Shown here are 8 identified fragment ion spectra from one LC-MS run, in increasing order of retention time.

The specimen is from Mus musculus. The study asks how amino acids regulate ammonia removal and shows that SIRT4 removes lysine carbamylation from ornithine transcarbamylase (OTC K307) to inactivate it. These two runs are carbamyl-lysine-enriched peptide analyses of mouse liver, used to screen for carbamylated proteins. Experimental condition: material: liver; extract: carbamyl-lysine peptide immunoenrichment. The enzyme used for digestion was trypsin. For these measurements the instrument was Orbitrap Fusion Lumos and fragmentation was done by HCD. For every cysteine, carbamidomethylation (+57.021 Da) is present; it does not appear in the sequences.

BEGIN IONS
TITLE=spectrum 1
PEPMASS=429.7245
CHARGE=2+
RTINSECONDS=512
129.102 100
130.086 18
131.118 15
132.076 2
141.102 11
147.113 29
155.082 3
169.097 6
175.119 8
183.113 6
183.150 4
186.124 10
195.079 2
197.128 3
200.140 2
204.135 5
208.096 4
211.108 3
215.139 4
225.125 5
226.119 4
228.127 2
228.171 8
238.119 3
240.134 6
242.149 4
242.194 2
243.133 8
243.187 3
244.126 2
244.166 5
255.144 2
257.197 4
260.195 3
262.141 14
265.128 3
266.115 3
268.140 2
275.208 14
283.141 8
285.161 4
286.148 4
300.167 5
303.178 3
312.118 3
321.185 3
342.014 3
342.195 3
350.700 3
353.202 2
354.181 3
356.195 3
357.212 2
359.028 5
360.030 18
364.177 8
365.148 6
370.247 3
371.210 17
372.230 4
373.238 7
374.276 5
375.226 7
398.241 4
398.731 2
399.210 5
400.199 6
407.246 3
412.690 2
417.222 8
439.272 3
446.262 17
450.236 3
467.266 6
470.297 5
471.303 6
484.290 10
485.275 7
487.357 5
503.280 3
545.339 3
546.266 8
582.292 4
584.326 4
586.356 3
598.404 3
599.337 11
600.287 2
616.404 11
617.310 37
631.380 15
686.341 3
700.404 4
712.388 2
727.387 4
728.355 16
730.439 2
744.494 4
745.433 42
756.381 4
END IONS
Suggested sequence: LQAENQR
Probability: 0.90
Competing matches: none
Assignments:
m/z 617.310: y5
m/z 175.119: y1
m/z 364.177: y6-H2O^2
m/z 546.266: y4
m/z 417.222: y3
m/z 400.199: y3-NH3
m/z 225.125: b2-NH3
m/z 399.210: y3-H2O
m/z 286.148: y2-NH3
m/z 242.149: b2
m/z 303.178: y2

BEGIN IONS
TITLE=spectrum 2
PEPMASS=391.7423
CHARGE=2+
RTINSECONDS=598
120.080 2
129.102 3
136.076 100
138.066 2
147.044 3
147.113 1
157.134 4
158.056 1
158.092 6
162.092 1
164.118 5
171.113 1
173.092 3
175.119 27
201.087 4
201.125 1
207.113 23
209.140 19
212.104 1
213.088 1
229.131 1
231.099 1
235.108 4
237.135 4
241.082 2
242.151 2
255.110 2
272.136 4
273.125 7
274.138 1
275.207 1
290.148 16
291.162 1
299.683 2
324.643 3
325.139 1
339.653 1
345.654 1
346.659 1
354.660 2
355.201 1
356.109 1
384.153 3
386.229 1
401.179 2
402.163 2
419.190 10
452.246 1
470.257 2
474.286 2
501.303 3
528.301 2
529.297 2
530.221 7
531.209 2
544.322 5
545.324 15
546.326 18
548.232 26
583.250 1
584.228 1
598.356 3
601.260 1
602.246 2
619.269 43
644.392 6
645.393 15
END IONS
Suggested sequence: ALPPEKK
Probability: 0.90
Competing matches: none
Assignments:
m/z 157.134: a2
m/z 598.356: y5
m/z 501.303: y4
m/z 129.102: y1-H2O
m/z 242.151: y4-H2O^2
m/z 299.683: y5^2
m/z 147.113: y1
m/z 275.207: y2

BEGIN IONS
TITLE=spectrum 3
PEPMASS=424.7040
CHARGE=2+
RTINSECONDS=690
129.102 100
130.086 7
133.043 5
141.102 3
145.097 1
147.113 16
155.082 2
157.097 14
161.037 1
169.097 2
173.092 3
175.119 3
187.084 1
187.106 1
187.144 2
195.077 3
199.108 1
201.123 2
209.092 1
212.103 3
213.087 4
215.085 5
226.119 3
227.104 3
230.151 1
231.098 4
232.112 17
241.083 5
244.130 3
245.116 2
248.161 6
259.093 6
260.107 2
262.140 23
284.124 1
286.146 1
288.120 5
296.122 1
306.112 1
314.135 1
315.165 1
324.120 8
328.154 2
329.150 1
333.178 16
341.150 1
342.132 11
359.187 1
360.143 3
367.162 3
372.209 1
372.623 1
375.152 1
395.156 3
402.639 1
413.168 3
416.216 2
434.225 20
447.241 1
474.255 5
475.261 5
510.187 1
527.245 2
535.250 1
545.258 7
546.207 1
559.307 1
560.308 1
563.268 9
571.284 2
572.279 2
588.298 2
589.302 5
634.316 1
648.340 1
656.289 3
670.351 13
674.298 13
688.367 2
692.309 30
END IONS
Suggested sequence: GVEETADK
Probability: 0.99
Competing matches: none
Assignments:
m/z 129.102: a2
m/z 692.309: y6
m/z 262.140: y2
m/z 434.225: y4
m/z 333.178: y3
m/z 147.113: y1
m/z 157.097: b2
m/z 674.298: y6-H2O
m/z 342.132: EET-H2O internal
m/z 563.268: y5
m/z 545.258: y5-H2O
m/z 130.086: y1-NH3
m/z 259.093: EE internal
m/z 288.120: TAD internal
m/z 241.083: EE-H2O internal
m/z 231.098: ET internal
m/z 213.087: ET-H2O internal
m/z 244.130: y2-H2O
m/z 173.092: TA internal
m/z 360.143: EET internal
m/z 155.082: TA-H2O internal
m/z 416.216: y4-H2O
m/z 245.116: y2-NH3
m/z 315.165: y3-H2O
m/z 145.097: TA-CO internal

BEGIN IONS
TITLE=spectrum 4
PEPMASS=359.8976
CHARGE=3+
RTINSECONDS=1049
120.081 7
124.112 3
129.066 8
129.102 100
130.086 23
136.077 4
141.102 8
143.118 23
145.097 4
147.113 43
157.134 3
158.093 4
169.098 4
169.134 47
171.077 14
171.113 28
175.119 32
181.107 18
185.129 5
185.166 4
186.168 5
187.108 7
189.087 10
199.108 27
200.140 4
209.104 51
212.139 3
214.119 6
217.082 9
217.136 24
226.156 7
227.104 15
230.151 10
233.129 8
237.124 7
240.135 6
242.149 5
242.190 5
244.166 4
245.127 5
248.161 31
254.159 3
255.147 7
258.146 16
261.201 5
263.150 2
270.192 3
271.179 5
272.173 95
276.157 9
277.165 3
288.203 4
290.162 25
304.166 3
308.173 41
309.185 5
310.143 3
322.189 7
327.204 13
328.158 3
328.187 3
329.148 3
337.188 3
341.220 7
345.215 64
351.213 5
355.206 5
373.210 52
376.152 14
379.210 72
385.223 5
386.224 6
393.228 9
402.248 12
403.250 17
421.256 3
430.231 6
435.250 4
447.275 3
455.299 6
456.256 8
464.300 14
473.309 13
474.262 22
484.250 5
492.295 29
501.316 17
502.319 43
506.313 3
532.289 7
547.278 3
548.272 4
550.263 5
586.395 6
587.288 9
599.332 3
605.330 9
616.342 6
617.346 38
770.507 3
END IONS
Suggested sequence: HAVALLKPTK
Probability: 0.99
Competing matches: none
Assignments:
m/z 129.102: y1-H2O
m/z 379.210: b4
m/z 345.215: y3
m/z 209.104: b2
m/z 147.113: y1
m/z 308.173: b3
m/z 248.161: y2
m/z 492.295: b5
m/z 290.162: b3-H2O
m/z 130.086: y1-NH3
m/z 181.107: a2
m/z 464.300: a5
m/z 473.309: y4
m/z 327.204: y3-H2O
m/z 230.151: y2-H2O
m/z 455.299: y4-H2O
m/z 586.395: y5
m/z 351.213: a4
m/z 242.149: AVA internal
m/z 328.187: y3-NH3

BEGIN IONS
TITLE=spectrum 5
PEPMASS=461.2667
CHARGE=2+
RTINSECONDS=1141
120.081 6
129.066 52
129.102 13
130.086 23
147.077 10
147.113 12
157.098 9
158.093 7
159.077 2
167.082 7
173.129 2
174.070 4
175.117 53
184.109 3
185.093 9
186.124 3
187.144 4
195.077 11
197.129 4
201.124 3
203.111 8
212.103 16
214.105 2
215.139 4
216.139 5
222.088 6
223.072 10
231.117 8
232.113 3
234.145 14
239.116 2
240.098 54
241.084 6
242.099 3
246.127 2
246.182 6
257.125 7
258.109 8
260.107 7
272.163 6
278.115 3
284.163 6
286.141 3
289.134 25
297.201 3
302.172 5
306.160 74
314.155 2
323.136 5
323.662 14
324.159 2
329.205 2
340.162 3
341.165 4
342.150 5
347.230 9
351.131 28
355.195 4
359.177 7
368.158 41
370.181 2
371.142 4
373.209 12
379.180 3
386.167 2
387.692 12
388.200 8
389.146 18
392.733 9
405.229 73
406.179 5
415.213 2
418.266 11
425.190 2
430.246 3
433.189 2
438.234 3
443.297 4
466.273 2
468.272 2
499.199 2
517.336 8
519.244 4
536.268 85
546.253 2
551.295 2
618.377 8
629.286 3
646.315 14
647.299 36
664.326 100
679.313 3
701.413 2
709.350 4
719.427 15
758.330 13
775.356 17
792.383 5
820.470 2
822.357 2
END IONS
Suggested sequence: TTTTVAISK
Probability: 0.90
Competing matches: none
Assignments:
m/z 130.086: y1-NH3
m/z 719.427: y7
m/z 234.145: y2
m/z 129.102: y1-H2O
m/z 147.113: y1
m/z 418.266: y4
m/z 185.093: b2-H2O
m/z 347.230: y3
m/z 517.336: y5
m/z 618.377: y6
m/z 201.124: y4-NH3^2
m/z 286.141: b3-H2O
m/z 820.470: y8
m/z 701.413: y7-H2O
Looks chimeric with: EQQMVMR, 2+, precursor 461.22. Ions: b2 258.109, y2 306.160, b3 386.167, y3 405.229, y4 536.268, y5 664.326, y6 792.383

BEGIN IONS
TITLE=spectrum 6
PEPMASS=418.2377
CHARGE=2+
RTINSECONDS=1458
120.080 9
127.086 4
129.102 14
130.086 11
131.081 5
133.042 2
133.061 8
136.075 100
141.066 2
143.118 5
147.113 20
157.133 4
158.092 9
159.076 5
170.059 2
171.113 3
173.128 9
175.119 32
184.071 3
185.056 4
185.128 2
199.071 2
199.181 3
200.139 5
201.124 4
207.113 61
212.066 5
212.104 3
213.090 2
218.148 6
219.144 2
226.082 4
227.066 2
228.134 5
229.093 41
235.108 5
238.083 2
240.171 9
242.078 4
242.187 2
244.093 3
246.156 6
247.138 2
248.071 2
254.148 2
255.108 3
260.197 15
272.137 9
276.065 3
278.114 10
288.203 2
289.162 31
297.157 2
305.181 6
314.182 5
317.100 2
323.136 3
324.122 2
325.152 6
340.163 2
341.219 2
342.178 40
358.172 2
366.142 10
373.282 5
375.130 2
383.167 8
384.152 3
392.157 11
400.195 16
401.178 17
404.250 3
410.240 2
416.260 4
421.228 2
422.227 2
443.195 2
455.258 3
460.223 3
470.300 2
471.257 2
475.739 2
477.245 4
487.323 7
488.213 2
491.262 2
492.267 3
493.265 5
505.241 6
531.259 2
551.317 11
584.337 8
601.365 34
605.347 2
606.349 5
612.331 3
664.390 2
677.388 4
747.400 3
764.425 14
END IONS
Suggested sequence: AYNNLIK
Probability: 0.99
Competing matches: none
Assignments:
m/z 136.075: imm. Y
m/z 207.113: a2
m/z 342.178: NNL internal
m/z 601.365: y5
m/z 147.113: y1
m/z 260.197: y2
m/z 764.425: y6
m/z 129.102: y1-H2O
m/z 130.086: y1-NH3
m/z 392.157: YNN internal
m/z 584.337: y5-NH3
m/z 487.323: y4
m/z 505.241: YNNL internal
m/z 373.282: y3
m/z 235.108: b2
m/z 455.258: NNLI internal
m/z 747.400: y6-NH3
m/z 470.300: y4-NH3
m/z 341.219: NLI internal
m/z 242.187: y2-H2O

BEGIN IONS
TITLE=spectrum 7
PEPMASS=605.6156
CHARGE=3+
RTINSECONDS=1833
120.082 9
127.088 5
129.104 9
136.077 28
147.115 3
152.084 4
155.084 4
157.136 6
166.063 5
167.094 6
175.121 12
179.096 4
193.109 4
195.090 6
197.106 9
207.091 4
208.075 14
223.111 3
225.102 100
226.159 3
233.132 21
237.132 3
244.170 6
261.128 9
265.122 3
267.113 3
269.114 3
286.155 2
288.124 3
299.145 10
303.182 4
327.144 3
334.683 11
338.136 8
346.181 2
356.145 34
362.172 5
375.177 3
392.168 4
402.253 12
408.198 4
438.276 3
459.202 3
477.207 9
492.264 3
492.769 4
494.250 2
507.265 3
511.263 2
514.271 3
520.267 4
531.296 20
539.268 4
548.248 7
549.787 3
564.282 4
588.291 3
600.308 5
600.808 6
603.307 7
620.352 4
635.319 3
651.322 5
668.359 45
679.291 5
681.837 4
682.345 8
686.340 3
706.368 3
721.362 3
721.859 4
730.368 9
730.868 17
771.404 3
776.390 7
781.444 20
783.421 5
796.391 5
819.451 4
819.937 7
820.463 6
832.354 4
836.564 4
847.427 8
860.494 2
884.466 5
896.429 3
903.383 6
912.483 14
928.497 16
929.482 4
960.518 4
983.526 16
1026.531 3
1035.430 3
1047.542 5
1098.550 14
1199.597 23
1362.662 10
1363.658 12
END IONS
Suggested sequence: SHMPYTDAMIHEVQR
Probability: 0.99
Competing matches: none
Assignments:
m/z 225.102: b2
m/z 668.359: y5
m/z 356.145: b3
m/z 136.077: imm. Y
m/z 1199.597: y10
m/z 233.132: PY-CO internal
m/z 531.296: y4
m/z 781.444: y6
m/z 983.526: y8
m/z 912.483: y7
m/z 1098.550: y9
m/z 175.121: y1
m/z 402.253: y3
m/z 1363.658: y11 M+1
m/z 334.683: y5^2
m/z 1362.662: y11
m/z 730.368: y12^2
m/z 197.106: a2
m/z 261.128: PY internal
m/z 477.207: PYTD internal
m/z 338.136: b3-H2O
m/z 600.808: y10^2 M+1
m/z 903.383: b8
m/z 600.308: y10^2
m/z 651.322: y5-NH3
m/z 721.859: y12-NH3^2
m/z 832.354: b7
m/z 303.182: y2
m/z 207.091: b2-H2O
m/z 681.837: y11^2
m/z 392.168: MPY internal
m/z 492.769: y8^2 M+1
m/z 721.362: y12-H2O^2
m/z 267.113: HE internal
m/z 492.264: y8^2
m/z 514.271: y4-NH3
m/z 288.124: TDA internal
m/z 549.787: y9^2
m/z 265.122: YT internal
m/z 286.155: y2-NH3

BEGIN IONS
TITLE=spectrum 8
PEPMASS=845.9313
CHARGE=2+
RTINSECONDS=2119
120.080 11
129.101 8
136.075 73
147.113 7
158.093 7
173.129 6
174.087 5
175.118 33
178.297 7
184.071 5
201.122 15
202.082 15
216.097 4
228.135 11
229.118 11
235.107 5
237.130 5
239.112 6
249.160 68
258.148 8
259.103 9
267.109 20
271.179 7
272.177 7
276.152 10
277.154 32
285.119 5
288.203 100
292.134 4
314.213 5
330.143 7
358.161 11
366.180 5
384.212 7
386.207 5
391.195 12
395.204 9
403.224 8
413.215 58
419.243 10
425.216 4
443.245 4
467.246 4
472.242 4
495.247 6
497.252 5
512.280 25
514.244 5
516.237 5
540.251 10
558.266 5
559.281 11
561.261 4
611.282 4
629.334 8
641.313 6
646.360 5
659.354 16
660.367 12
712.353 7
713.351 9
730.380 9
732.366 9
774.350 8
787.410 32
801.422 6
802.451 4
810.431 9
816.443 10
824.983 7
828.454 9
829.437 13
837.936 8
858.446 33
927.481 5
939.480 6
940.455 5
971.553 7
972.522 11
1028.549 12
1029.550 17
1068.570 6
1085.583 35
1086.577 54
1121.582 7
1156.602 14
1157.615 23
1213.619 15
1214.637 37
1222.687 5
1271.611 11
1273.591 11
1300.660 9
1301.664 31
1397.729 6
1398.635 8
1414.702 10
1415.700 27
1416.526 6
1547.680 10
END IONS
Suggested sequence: YLNSGAGGLAGAFVHEK
Probability: 0.99
Competing matches: none
Assignments:
m/z 136.075: imm. Y
m/z 249.160: a2
m/z 413.215: y3
m/z 1085.583: y11
m/z 858.446: y8
m/z 277.154: b2
m/z 787.410: y7
m/z 1415.700: b15
m/z 512.280: y4
m/z 267.109: HE internal
m/z 659.354: y5
m/z 202.082: NS internal
m/z 1213.619: y13
m/z 1156.602: y12
m/z 391.195: b3
m/z 1028.549: y10
m/z 228.135: LN internal
m/z 120.080: imm. F
m/z 1414.702: y15
m/z 276.152: y2
m/z 730.380: y6
m/z 713.351: y6-NH3
m/z 1300.660: y14
m/z 259.103: NSG internal
m/z 395.204: y3-H2O
m/z 129.101: y1-H2O
m/z 258.148: y2-H2O
m/z 147.113: y1
m/z 239.112: HE-CO internal
m/z 495.247: y4-NH3
m/z 174.087: NS-CO internal
m/z 184.071: NS-H2O internal
m/z 216.097: SGA internal